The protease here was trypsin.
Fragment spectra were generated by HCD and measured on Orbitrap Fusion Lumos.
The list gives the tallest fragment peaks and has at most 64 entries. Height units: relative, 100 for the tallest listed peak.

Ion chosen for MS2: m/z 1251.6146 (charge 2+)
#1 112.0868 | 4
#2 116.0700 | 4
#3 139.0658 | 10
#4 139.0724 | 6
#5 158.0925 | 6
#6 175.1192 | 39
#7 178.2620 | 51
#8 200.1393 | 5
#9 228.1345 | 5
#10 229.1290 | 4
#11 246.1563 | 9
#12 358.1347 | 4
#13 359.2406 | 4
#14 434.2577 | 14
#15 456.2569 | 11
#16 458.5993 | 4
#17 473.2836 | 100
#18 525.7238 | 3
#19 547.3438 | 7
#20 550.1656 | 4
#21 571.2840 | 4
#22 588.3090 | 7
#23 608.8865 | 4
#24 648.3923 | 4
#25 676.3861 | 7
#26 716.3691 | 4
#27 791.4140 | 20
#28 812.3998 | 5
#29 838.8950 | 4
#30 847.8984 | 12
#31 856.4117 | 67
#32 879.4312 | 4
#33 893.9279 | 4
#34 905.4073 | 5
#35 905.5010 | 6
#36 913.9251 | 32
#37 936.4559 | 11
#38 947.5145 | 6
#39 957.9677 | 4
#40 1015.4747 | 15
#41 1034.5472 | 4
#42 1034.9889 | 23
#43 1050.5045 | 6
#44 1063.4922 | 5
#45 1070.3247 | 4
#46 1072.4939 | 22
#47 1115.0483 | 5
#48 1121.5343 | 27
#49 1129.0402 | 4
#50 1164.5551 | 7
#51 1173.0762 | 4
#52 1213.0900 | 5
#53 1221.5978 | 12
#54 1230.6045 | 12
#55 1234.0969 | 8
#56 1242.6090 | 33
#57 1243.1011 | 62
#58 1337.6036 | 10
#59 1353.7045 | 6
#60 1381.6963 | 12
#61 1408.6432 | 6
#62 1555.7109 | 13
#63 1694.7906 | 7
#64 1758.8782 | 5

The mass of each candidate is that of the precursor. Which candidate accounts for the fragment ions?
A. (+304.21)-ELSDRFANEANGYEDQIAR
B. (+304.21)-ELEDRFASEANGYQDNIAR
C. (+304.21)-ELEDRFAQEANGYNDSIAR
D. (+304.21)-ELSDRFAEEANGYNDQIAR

Answer: B

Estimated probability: 0.99
Peak identities: 175.1192 y1 | 246.1563 y2 | 359.2406 y3 | 473.2836 y4 | 588.3090 y5 | 716.3691 y6 | 879.4312 y7 | 936.4559 y8 | 1050.5045 y9 | 1121.5343 y10 | 1337.6036 y12 | 1408.6432 y13 | 1555.7109 y14 | 856.4117 y15++ | 913.9251 y16++ | 1034.9889 y18++ | 434.2577 b1 | 547.3438 b2 | 676.3861 b3 | 791.4140 b4 | 947.5145 b5 | 1381.6963 b9 | 812.3998 b12++ | 893.9279 b13++ | 957.9677 b14++ | 1015.4747 b15++ | 1072.4939 b16++ | 1129.0402 b17++ | 1164.5551 b18++ | 158.0925 y1-NH3 | 229.1290 y2-NH3 | 456.2569 y4-NH3 | 571.2840 y5-NH3 | 1694.7906 y15-NH3 | 847.8984 y15-NH3++ | 905.4073 y16-NH3++ | 1063.4922 b16-H2O++ | 648.3923 a3 | 1353.7045 a9 | 1242.6090 precursor-H2O++ | 1243.1011 precursor-NH3++ | 200.1393 NI-CO internal | 228.1345 NI internal | 358.1347 QDN internal | 112.0868 immonium R-NH3